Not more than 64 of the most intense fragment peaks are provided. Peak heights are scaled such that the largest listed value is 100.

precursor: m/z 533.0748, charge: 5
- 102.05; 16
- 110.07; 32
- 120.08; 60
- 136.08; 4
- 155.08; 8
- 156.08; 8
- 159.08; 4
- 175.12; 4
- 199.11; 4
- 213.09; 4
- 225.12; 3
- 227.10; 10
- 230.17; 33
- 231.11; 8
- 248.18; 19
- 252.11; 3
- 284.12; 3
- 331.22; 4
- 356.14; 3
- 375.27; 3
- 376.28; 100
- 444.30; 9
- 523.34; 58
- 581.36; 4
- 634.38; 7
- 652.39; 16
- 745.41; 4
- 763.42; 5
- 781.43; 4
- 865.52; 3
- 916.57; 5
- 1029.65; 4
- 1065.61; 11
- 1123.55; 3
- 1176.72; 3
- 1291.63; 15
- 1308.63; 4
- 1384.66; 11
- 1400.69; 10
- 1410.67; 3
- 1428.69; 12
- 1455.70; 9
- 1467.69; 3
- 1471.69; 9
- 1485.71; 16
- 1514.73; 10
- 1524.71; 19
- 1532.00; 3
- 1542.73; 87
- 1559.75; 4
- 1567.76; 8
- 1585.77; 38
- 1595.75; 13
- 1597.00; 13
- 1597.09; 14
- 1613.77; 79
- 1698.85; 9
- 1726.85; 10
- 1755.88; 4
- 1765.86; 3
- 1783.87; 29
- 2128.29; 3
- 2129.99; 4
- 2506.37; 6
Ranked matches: {"ASFNHFDK(tmt)DHGGALGPEEFK(tmt)": "firm"}
Mods: a TMT 6/10/11-plex tag on K8 and a TMT 6/10/11-plex tag on K20 | Molecular formula: C115[13C]8H179N29[15N]2O35 | Monoisotopic mass: 2660.3389 Da | Precursor mass error: -0.5 ppm | Share of listed intensity explained: 79% | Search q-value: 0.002 | From protein: Alpha-actinin-4 (ACTN4, O43707) | Precursor neutral mass: 2660.338 Da | Residues whose order the peaks leave open: A1-S2, F3-D9
Annotated peaks: 102.05 imm. E | 110.07 imm. H | 120.08 imm. F | 155.08 internal GP | 159.08 b2 | 199.11 internal PE-CO | 227.10 internal PE | 230.17 cleaved tag | 252.11 internal NH | 284.12 internal GPE | 356.14 internal PEE | 376.28 y1 | 523.34 y2 | 634.38 y3-H2O | 652.39 y3 | 763.42 y4-H2O | 781.43 y4 | 1291.63 b9 | 1400.69 a10 | 1410.67 b10-H2O | 1428.69 b10 | 1467.69 b11-H2O | 1485.71 b11 | 1514.73 a12 | 1524.71 b12-H2O | 1542.73 b12 | 1585.77 a13 | 1595.75 b13-H2O | 1613.77 b13 | 1698.85 a14 | 1726.85 b14 | 1755.88 a15 | 1765.86 b15-H2O | 1783.87 b15

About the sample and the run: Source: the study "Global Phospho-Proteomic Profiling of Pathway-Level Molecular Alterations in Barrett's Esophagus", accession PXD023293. The sample was sourced from Homo sapiens. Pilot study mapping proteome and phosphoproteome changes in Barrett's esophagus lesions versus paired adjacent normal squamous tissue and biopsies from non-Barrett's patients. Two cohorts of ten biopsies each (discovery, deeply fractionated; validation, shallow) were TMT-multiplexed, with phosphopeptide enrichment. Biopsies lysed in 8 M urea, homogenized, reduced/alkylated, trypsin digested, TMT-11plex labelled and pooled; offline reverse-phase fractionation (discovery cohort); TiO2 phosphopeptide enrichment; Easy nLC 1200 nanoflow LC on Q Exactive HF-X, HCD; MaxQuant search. Sample conditions: material: esophageal biopsy; multiplexed: Barrett's esophagus, paired adjacent normal and non-Barrett's control biopsies. The protease used was trypsin. Instrument used: Q Exactive HF-X. Processing: isotope clusters collapsed and converted to charge 1; other peaks left as measured.